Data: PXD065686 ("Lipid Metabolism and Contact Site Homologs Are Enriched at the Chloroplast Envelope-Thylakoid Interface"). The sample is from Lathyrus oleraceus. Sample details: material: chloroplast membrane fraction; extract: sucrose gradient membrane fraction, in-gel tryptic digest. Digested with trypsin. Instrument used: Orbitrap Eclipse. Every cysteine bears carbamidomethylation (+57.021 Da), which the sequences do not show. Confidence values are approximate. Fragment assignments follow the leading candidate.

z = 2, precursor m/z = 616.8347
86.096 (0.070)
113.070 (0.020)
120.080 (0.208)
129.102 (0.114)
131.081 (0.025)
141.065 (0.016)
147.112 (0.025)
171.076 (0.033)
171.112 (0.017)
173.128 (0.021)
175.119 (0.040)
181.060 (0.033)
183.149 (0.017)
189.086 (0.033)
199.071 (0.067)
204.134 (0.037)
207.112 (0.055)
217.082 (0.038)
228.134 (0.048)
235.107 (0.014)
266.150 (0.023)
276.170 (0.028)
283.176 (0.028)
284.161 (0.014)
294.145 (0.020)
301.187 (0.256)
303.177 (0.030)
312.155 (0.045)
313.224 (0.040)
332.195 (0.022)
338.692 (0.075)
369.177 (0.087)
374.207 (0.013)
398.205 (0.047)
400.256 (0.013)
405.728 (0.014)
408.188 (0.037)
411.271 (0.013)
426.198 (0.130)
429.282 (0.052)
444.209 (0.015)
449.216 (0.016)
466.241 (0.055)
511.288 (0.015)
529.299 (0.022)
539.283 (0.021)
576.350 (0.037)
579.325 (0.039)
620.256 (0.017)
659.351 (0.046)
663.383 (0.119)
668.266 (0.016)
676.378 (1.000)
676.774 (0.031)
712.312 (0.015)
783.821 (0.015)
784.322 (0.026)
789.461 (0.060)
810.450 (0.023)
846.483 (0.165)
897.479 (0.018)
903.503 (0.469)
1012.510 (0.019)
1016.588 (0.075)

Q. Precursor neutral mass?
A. First m/z − 1.00728, then × 2: 1231.655 Da.

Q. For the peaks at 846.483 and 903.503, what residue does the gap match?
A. Gap of 57.020 observed, consistent with residue mass 57.021 for glycine (G).

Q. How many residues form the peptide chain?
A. Length: 11 residues.

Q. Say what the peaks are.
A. y1 +R at 175.119, y2 +Q at 303.177, y3 +Y at 466.241, y4 +L at 579.325, y5 +P at 676.378, y5²⁺ at 338.692, y6 +L at 789.461, y7 +G at 846.483, y8 +G at 903.503, y9 +L at 1016.588, b2 +ES at 217.082, b5 +LGG at 444.209, y3-NH3 at 449.216, y5-NH3 at 659.351, b2-H2O at 199.071, b3-H2O at 312.155, b4-H2O at 369.177, b5-H2O at 426.198, b6-H2O at 539.283, a2 at 189.086, internal-LG at 171.112, internal-LGG at 228.134, internal-PLY at 374.207, L/I immonium at 86.096

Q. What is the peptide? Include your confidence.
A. ESLGGLPLYQR - 99%